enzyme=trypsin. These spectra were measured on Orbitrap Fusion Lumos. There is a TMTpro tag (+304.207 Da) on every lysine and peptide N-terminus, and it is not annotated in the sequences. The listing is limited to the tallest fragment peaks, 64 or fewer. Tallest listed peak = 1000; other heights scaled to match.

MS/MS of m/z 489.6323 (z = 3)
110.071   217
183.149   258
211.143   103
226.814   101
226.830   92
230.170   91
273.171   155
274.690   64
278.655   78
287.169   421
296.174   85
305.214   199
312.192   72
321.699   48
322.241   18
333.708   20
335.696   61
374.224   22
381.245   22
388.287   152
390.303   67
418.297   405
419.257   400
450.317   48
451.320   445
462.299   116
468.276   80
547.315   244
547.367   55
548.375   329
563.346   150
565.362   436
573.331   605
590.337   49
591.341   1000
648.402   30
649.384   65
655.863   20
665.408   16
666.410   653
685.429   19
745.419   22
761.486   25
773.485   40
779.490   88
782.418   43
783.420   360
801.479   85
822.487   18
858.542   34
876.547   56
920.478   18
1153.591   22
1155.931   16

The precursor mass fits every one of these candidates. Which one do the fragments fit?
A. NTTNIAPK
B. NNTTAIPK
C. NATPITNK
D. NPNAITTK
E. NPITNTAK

It is C, NATPITNK. Series b and y, matched ions: 4 for A, 4 for B, 9 for C, 2 for D and 2 for E.

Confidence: high, 99%
Fragment annotation: y1 = 451.320, y2 = 565.362, y3 = 666.410, y3++ = 333.708, y4 = 779.490, y5 = 876.547, b1 = 419.257, b3 = 591.341, b5 = 801.479, y3-H2O = 648.402, y3-NH3 = 649.384, y4-H2O = 761.486, y4-H2O++ = 381.245, y5-H2O = 858.542, b3-H2O = 573.331, a2 = 462.299, a3 = 563.346, a5 = 773.485, internal PI-CO = 183.149, internal PI = 211.143, internal TPI = 312.192, intact tag = 305.214